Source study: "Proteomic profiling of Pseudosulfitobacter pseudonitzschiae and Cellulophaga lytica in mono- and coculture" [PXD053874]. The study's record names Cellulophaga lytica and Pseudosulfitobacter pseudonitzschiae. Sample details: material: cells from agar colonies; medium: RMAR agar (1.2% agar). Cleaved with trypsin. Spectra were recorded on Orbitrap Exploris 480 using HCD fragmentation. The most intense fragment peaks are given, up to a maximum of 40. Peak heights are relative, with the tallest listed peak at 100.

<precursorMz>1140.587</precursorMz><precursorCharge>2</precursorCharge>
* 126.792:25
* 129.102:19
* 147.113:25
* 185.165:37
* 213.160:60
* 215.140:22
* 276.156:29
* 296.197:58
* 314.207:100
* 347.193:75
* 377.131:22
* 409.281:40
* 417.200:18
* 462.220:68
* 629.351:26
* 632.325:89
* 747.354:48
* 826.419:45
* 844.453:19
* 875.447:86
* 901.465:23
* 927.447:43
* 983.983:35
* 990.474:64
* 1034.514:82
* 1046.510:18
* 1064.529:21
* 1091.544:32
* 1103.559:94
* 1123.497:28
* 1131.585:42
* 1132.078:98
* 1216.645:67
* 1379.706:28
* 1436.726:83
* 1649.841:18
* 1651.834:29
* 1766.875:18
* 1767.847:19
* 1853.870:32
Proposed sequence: VLTLSDSQGYILDKDGIDAEK
Match probability: 0.99
Modified residues: none
Molecular formula: C99H162N24O37
Theoretical neutral mass: 2279.1533 Da
Explained intensity: 90%
Bond coverage: 16 of 20
Protein: Glutamate dehydrogenase (Celly_1066, F0REU0)
Observed mass: 2279.159 Da
Labelled peaks: 314.207: b3+, 1132.078: precursor-NH3++, 1103.559: y10+, 632.325: y6+, 875.447: y8+, 1436.726: y13+, 1034.514: y19++, 347.193: y3+, 462.220: y4+, 1216.645: y11+, 990.474: y9+, 213.160: b2+, 296.197: b3-H2O+, 747.354: y7+, 826.419: y15++, 927.447: y17++, 1131.585: precursor-H2O++, 409.281: b4-H2O+, 185.165: a2+, 983.983: y18++, 1853.870: y17+, 1651.834: y15+, 276.156: y2+, 1379.706: y12+, 629.351: b6+, 147.113: y1+, 901.465: b9+, 215.140: internal LT, 1064.529: b10+, 129.102: y1-H2O+, 1046.510: b10-H2O+, 417.200: internal TLSD